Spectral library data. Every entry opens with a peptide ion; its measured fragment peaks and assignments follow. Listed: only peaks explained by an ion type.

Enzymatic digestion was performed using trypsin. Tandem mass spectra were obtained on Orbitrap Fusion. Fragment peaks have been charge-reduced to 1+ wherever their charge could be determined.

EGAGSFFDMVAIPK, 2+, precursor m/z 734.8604
102.056	35	a1
120.081	262	Imm-F
129.066	19	int. GA
129.102	199	y1-H2O
130.087	46	y1-NH3
145.061	69	int. GS
147.113	150	y1
159.078	34	a2
169.061	71	b2-H2O
187.071	195	b2
198.086	21	int. AGS-H2O
216.100	51	int. AGS
226.156	142	y2-H2O
231.115	21	int. MV
240.098	101	b3-H2O
244.165	999	y2
297.120	65	b4-H2O
302.153	25	int. MVA
346.143	38	int. DMV
357.251	69	y3
384.151	117	b5-H2O
410.170	53	int. FFD
417.181	110	int. DMVA
428.289	78	y4
527.351	23	y5
658.392	26	y6
773.410	91	y7
793.313	22	b8-H2O
920.483	120	y8
1067.557	70	y9
ID confidence: 99%